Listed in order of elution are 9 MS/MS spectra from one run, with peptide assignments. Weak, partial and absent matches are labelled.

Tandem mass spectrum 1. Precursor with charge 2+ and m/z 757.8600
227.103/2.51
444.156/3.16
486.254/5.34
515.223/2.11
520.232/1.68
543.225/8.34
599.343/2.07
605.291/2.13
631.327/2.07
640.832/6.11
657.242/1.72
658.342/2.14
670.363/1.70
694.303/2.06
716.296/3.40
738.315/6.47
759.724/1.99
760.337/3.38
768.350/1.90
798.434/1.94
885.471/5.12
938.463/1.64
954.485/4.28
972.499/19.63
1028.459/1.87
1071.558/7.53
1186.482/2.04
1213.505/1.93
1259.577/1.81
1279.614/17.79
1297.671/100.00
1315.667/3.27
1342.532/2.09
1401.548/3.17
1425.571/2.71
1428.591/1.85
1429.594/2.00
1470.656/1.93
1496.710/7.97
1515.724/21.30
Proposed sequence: GC[Carbamidomethyl]PEVSSQALED[Dehydrated]LK (confidence 0.50); else GC[Carbamidomethyl]PEVSSQALE[Dehydrated]DLK (confidence 0.35)
Positional isomers that this scan does not fully resolve.
Organism: Flavobacterium johnsoniae
Ion assignments for the leading candidate: 227.103 (internal PE), 444.156 (b(4)), 486.254 (y(4)), 543.225 (b(5)), 599.343 (y(5)), 640.832 (y(12)-17(2+)), 798.434 (y(7)), 885.471 (y(8)), 954.485 (y(9)-18), 972.499 (y(9)), 1071.558 (y(10)), 1297.671 (y(12))

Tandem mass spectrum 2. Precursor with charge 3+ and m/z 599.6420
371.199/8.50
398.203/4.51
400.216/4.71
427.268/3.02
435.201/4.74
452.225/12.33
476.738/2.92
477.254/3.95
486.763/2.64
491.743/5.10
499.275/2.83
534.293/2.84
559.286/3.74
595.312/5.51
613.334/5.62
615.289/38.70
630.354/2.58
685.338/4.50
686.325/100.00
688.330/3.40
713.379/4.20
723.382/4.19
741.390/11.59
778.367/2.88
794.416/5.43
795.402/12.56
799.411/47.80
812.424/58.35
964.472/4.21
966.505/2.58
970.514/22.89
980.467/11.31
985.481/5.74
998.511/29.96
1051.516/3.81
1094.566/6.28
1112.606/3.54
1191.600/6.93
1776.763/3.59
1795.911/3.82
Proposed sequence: QK[Carbamidomethyl]IGEQAWIAYYNR (confidence 0.50); else [Carbamidomethyl]-QKIGEQAWIAYYNR (confidence 0.20)
Positional isomers that this scan does not fully resolve.
Ion assignments for the leading candidate: 371.199 (b(6)(2+)), 398.203 (b(7)-17(2+)), 400.216 (y(6)(2+)), 427.268 (b(3)), 435.201 (y(3)-17), 452.225 (y(3)), 595.312 (b(5)-18), 613.334 (b(5)), 615.289 (y(4)), 686.325 (y(5)), 723.382 (b(6)-18), 741.390 (b(6)), 794.416 (b(7)-18), 795.402 (b(7)-17), 799.411 (y(6)), 812.424 (b(7)), 970.514 (a(8)), 985.481 (y(7)), 998.511 (b(8)), 1094.566 (b(9)-17)

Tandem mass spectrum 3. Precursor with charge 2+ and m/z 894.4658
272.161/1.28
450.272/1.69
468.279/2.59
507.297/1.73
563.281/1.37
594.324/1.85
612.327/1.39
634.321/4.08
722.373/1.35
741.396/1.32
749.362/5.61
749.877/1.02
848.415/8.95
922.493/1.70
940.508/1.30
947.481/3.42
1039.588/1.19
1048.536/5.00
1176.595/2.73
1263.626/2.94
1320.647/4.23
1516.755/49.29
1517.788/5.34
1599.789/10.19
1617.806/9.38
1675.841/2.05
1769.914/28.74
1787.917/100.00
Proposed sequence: IGTPVGSQTVVDAN[Ammonia-loss]GYVK (confidence 0.70)
Ion assignments: 272.161 (b(3)), 450.272 (b(5)-18), 468.279 (b(5)), 507.297 (b(6)-18), 563.281 (y(5)), 594.324 (b(7)-18), 612.327 (b(7)), 634.321 (y(6)), 722.373 (b(8)-18), 749.877 (y(15)-18(2+)), 848.415 (y(8)), 922.493 (b(10)-18), 940.508 (b(10)), 947.481 (y(9)), 1039.588 (b(11)), 1048.536 (y(10)), 1176.595 (y(11)), 1263.626 (y(12)), 1320.647 (y(13)), 1516.755 (y(15)), 1599.789 (y(16)-18), 1617.806 (y(16)), 1787.917 (prec)

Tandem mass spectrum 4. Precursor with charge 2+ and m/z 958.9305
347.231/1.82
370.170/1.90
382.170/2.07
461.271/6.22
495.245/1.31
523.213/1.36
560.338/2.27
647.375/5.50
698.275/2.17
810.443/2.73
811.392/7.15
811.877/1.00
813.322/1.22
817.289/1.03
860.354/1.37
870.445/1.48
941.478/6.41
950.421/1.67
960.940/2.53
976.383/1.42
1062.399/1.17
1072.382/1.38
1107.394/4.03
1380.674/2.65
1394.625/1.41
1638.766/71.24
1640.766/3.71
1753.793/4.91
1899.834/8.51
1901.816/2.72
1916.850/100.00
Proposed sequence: YDPFNNN[Ammonia-loss]QMYSVNSIK (confidence 0.20); else YDPFN[Ammonia-loss]NNQMYSVNSIK (confidence 0.20); else YDPFNN[Ammonia-loss]NQMYSVNSIK (confidence 0.20); else YDPFNNNQ[Ammonia-loss]MYSVNSIK (confidence 0.10)
Positional isomers that this scan does not fully resolve.
Ion assignments for the leading candidate: 347.231 (y(3)), 461.271 (y(4)), 523.213 (b(4)), 560.338 (y(5)), 647.375 (y(6)), 810.443 (y(7)), 941.478 (y(8)), 950.421 (prec-17(2+)), 976.383 (b(8)), 1394.625 (y(12)), 1638.766 (y(14)), 1753.793 (y(15)), 1916.850 (prec)

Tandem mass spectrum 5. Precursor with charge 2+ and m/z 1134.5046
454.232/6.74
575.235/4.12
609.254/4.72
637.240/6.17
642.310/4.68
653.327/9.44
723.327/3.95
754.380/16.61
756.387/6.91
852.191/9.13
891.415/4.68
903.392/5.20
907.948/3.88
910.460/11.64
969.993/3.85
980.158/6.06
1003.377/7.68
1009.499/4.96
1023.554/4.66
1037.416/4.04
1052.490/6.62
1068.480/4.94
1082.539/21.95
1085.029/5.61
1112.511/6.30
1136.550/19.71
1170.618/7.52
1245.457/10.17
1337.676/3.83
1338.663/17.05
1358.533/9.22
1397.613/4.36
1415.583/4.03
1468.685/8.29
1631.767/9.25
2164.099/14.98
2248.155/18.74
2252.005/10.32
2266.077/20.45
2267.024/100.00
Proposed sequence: N[Deamidated]YTQEYMADQLGVTQAGYSK (confidence 0.60); else NYTQ[Deamidated]EYMADQLGVTQAGYSK (confidence 0.20)
Positional isomers that this scan does not fully resolve.
Ion assignments for the leading candidate: 454.232 (y(4)), 609.254 (a(5)), 637.240 (b(5)), 653.327 (y(6)), 754.380 (y(7)), 910.460 (y(9)), 1023.554 (y(10)), 1068.480 (y(19)-17(2+)), 1245.457 (b(10)), 1337.676 (y(13)), 1358.533 (b(11)), 1415.583 (b(12)), 1468.685 (y(14)), 1631.767 (y(15))

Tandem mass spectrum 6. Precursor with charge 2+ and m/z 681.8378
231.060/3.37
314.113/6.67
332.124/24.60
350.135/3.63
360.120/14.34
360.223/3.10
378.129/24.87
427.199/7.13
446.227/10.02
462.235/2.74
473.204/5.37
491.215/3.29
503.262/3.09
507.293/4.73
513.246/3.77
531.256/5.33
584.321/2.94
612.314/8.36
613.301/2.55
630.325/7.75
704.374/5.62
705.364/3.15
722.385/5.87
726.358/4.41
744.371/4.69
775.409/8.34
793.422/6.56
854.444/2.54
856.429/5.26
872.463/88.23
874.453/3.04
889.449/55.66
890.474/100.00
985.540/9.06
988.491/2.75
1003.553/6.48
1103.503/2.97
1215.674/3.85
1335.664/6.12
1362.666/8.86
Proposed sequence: unassigned

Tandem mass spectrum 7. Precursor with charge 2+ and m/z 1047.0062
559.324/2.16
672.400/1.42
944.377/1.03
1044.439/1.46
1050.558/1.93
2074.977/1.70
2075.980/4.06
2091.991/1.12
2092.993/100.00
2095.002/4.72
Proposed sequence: LGDNN[Ammonia-loss]GFGGEVSYQLGLNQK (confidence 0.20); else LGDN[Ammonia-loss]NGFGGEVSYQLGLNQK (confidence 0.20)
Positional isomers that this scan does not fully resolve.
Ion assignments for the leading candidate: 559.324 (y(5)), 672.400 (y(6)), 944.377 (b(10)), 1050.558 (y(9)), 2092.993 (prec)

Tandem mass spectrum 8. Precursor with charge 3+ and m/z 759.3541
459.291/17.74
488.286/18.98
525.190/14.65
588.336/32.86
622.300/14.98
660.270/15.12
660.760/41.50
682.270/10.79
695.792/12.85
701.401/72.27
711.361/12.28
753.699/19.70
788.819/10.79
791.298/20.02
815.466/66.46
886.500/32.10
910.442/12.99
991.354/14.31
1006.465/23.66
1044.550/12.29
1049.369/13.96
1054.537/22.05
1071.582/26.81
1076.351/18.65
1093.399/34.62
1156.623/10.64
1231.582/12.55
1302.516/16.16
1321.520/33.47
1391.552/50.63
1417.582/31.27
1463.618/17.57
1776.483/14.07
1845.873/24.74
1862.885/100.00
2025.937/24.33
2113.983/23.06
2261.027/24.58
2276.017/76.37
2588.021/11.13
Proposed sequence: YSYPGIEQTLNAANLEAAVAK and an iron(III) ion in place of three protons (+52.911 Da), position not fixed by the fragments (confidence 0.40)
Ion assignments: 459.291 (y(5)), 588.336 (y(6)), 815.466 (y(8)), 886.500 (y(9)), 1071.582 (y(11)), 1845.873 (y(18)-17), 1862.885 (y(18)), 2025.937 (y(19))

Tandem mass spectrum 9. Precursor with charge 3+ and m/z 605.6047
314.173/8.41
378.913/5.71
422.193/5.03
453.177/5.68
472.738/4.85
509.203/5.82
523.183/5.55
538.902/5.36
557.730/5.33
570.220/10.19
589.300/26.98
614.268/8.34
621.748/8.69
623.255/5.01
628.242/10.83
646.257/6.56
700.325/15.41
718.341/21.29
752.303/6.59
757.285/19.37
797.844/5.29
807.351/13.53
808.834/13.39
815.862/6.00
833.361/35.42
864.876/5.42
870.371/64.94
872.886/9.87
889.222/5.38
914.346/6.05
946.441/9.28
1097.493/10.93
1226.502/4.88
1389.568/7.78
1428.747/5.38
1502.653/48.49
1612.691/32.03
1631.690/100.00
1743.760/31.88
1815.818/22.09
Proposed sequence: ALELFELIDENEAAGK plus an iron(III) ion in place of three protons (+52.911 Da), site not determined (confidence 0.40)
Ion assignments: 314.173 (b(3)), 589.300 (y(6)), 700.325 (y(7)-18), 718.341 (y(7)), 833.361 (y(8)), 946.441 (y(9)), 1097.493 (b(9)), 1226.502 (b(10)), 1612.691 (y(14)-18), 1743.760 (y(15))

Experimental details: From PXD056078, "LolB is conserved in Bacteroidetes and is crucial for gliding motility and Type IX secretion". Species: Flavobacterium johnsoniae. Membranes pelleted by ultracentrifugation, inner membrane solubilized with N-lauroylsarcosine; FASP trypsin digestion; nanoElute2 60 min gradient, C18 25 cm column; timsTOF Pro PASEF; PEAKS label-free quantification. Enzymatic digestion was performed using trypsin. MS used: timsTOF Pro.